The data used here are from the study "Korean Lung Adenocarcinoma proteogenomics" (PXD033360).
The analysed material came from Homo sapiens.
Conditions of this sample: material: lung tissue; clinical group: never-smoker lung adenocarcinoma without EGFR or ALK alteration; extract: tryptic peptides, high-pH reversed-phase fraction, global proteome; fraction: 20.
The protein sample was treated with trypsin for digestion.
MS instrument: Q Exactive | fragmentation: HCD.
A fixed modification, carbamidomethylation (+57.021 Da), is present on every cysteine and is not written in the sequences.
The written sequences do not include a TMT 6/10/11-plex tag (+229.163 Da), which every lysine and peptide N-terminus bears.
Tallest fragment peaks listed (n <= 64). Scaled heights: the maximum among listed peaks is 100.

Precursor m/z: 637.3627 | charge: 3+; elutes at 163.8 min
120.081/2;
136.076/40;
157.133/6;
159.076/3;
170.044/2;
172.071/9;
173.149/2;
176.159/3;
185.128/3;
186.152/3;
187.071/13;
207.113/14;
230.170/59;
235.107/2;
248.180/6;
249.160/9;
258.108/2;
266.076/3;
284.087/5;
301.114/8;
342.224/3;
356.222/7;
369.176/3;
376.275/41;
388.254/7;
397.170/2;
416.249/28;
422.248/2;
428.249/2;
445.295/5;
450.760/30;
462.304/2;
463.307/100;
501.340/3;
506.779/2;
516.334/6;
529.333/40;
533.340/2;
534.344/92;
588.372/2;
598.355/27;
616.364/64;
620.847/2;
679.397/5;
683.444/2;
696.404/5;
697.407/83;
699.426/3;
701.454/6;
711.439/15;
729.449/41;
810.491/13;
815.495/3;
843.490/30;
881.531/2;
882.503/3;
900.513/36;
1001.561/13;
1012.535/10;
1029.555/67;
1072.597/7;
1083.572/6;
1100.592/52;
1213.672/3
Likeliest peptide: WLSINGEAIYASK
Conf.: almost certain, 99%
Modified residues: only the fixed ones
Chemical formula: C83[13C]8H142N18[15N]2O24
Calculated monoisotopic mass: 1909.0715 Da
Share of listed intensity explained: 90%
Cleavages seen: 12 of 12
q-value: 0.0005
Source protein: Tissue alpha-L-fucosidase (FUCA1, P04066)
Fragment assignments: 136.076 is Imm-Y | 157.133 is int. AI-CO | 159.076 is int. AS | 172.071 is int. NG | 185.128 is int. AI | 187.071 is int. GE | 207.113 is int. YA-CO | 230.170 is tag ion | 235.107 is int. YA | 258.108 is int. GEA | 301.114 is int. NGE | 376.275 is y(1) | 388.254 is a(1) | 416.249 is b(1) | 428.249 is int. LSIN | 445.295 is y(2)-H2O | 463.307 is y(2) | 501.340 is a(2) | 516.334 is y(3)-H2O | 529.333 is b(2) | 534.344 is y(3) | 588.372 is a(3) | 598.355 is b(3)-H2O | 616.364 is b(3) | 679.397 is y(4)-H2O | 697.407 is y(4) | 701.454 is a(4) | 711.439 is b(4)-H2O | 729.449 is b(4) | 810.491 is y(5) | 815.495 is a(5) | 843.490 is b(5) | 881.531 is y(6) | 882.503 is b(6)-H2O | 900.513 is b(6) | 1001.561 is a(7) | 1012.535 is b(7)-NH3 | 1029.555 is b(7) | 1072.597 is a(8) | 1083.572 is b(8)-NH3 | 1100.592 is b(8) | 1213.672 is b(9)